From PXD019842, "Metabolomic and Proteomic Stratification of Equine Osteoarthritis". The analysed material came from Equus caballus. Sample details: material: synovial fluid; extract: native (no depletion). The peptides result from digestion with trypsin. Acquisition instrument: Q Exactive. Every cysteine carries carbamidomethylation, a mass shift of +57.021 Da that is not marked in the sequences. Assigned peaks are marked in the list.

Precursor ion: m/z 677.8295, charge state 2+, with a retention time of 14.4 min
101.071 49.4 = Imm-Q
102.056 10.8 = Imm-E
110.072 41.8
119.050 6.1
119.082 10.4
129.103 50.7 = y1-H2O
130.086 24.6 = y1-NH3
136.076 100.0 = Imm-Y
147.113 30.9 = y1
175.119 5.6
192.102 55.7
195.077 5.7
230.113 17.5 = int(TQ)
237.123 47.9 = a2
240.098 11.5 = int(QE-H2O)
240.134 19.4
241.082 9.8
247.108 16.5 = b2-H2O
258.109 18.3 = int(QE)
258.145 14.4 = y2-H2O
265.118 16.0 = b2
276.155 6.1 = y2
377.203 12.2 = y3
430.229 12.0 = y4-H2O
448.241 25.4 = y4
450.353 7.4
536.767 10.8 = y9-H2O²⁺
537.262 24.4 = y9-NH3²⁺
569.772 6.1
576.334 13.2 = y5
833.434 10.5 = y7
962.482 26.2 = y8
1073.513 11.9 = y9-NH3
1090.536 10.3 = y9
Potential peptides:
#1 YTQEEQKATEK [firm]
Mods: none
Chemical formula: C57H91N15O23
Backbone bonds with an ion: 8 of 10